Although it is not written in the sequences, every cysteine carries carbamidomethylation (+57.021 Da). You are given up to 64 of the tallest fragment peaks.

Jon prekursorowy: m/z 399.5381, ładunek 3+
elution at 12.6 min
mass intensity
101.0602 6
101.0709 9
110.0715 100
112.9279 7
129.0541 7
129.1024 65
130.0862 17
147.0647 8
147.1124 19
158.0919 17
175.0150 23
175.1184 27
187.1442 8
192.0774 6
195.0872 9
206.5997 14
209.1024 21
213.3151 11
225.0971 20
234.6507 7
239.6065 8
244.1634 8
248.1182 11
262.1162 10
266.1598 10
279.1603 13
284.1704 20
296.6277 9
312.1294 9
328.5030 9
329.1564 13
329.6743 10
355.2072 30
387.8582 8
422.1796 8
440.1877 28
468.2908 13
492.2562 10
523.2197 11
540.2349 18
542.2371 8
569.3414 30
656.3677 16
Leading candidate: HSSQTSTLAHK
Confidence in the match: very strong, 99%
Alternatives: n/a
Chemical formula: C49H81N17O18 | Intensity explained: 62% | Source protein: Cyclin-T1 (Ccnt1, Q9QWV9) | Protein positions: 546-556 | Taxon: Mus musculus | Order not fixed by the main ion series: H1-S2
Marked peaks: y1 +K at 147.1124; y2 +H at 284.1704; y3 +A at 355.2072; y4 +L at 468.2908; y4++ at 234.6507; y5 +T at 569.3414; y6 +S at 656.3677; b2 +HS at 225.0971; b3 +S at 312.1294; b4 +Q at 440.1877; y1-H2O at 129.1024; y1-NH3 at 130.0862; y2-H2O at 266.1598; b4-H2O at 422.1796; b5-H2O at 523.2197; b5-H2O++ at 262.1162; internal AH at 209.1024; imm Q at 101.0709; imm H at 110.0715

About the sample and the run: Sampled organism(s): Mus musculus. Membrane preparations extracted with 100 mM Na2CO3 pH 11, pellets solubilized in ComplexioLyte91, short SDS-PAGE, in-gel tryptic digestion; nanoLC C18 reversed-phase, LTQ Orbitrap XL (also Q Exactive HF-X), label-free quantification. Sample details: genotype: wild type; material: spleen; extract: integral membrane fraction (carbonate-extracted); time: adult. The enzyme used for digestion was trypsin.